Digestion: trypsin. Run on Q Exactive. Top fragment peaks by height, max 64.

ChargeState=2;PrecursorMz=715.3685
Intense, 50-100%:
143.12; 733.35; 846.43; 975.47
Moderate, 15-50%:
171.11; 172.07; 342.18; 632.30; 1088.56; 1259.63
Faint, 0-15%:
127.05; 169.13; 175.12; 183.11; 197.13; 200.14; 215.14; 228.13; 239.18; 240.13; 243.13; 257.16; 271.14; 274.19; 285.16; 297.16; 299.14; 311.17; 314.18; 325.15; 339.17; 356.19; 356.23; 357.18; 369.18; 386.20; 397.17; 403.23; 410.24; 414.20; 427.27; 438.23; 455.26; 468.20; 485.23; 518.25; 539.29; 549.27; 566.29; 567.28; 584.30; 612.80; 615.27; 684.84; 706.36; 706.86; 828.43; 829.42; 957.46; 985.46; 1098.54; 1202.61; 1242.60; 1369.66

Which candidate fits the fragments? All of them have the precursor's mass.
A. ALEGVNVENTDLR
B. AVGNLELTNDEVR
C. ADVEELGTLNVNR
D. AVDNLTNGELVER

B (AVGNLELTNDEVR). Matched fragment ions of the b and y series: 5 for A, 16 for B, 1 for C and 4 for D.

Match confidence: 99%
Annotated peaks: 175.12: y1 | 274.19: y2 | 403.23: y3 | 518.25: y4 | 632.30: y5 | 733.35: y6 | 846.43: y7 | 975.47: y8 | 1088.56: y9 | 1202.61: y10 | 1259.63: y11 | 171.11: b2 | 228.13: b3 | 342.18: b4 | 455.26: b5 | 584.30: b6 | 257.16: y2-NH3 | 386.20: y3-NH3 | 615.27: y5-NH3 | 828.43: y7-H2O | 957.46: y8-H2O | 1242.60: y11-NH3 | 325.15: b4-NH3 | 438.23: b5-NH3 | 566.29: b6-H2O | 567.28: b6-NH3 | 143.12: a2 | 200.14: a3 | 314.18: a4 | 427.27: a5 | 706.36: precursor-H2O++ | 706.86: precursor-NH3++ | 172.07: internal-GN | 197.13: internal-LT-H2O | 215.14: internal-LT | 243.13: internal-LE | 271.14: internal-VGN | 285.16: internal-GNL | 339.17: internal-NLE-H2O | 357.18: internal-NLE | 414.20: internal-GNLE